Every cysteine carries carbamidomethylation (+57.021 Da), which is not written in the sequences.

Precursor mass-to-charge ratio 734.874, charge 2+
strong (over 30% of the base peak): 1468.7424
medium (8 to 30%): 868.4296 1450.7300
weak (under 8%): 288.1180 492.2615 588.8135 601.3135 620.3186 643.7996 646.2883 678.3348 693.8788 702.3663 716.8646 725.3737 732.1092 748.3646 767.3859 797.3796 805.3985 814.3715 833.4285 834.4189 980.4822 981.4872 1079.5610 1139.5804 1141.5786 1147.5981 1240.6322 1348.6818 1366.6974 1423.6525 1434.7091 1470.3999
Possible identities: {"LDTGK(+86.04)TFQAVM(+15.99)R": "strong, 90%"}
Mods: hydroxyisobutyrylation on K5 and oxidation on M11; Molecular formula: C63H105N17O21S; Calculated mass: 1467.7392 Da; Matched intensity: 72%; Protein: Cytoplasmic aconitate hydratase (Aco1, P28271); Residues: 853-864; Residues whose order the peaks leave open: G4-K5, A9-V10, M11-R12
Peak labels: {"precursor": 1468.7424, "y7": 868.4296, "y6": 767.3859, "y10": 1240.6322, "y4": 492.2615, "b5": 601.3135, "b6": 702.3663, "y5": 620.3186, "y9": 1139.5804, "b10": 1147.5981, "y11^2": 678.3348}

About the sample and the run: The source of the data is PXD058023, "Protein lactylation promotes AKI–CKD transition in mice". Sample: Mus musculus. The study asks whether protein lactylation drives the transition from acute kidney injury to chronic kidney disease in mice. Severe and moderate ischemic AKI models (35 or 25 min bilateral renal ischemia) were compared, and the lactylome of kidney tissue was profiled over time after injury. Recorded for this sample: material: kidney. The proteins underwent trypsin digestion. Data were collected on timsTOF Pro. Fragments with a clear isotope pattern were recalculated as singly charged ions.